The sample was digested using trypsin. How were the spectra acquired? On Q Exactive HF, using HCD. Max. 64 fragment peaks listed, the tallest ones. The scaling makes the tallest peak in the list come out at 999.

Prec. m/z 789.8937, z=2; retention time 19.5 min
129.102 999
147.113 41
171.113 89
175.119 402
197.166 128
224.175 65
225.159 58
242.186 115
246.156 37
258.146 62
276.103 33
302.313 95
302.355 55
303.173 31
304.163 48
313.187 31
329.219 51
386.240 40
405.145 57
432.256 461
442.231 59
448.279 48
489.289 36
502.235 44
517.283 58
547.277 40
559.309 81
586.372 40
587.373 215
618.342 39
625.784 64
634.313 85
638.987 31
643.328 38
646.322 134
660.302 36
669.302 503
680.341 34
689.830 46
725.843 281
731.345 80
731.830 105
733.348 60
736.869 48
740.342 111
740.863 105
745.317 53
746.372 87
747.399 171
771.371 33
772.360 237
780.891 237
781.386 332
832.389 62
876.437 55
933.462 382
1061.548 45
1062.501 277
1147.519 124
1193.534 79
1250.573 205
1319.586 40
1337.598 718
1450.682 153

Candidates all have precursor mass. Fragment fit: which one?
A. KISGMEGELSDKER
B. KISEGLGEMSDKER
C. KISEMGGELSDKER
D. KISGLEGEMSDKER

The answer is KISGMEGELSDKER, option A. Count the b and y ions that match: 23 for A, 14 for B, 19 for C and 16 for D.

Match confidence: confident
Matched peaks: y1 = 175.119, y2 = 304.163, y3 = 432.256, y4 = 547.277, y5 = 634.313, y6 = 747.399, y7 = 876.437, y8 = 933.462, y9 = 1062.501, y10 = 1193.534, y11 = 1250.573, y11++ = 625.784, y12 = 1337.598, y12++ = 669.302, y13 = 1450.682, y13++ = 725.843, b2 = 242.186, b3 = 329.219, b4 = 386.240, b5 = 517.283, b6 = 646.322, b8 = 832.389, b11 = 1147.519, y12-H2O = 1319.586, y12-H2O++ = 660.302, b2-H2O = 224.175, b2-NH3 = 225.159, parent-H2O++ = 780.891, parent-NH3++ = 781.386, internal KE = 258.146, internal SGM = 276.103, internal SGME = 405.145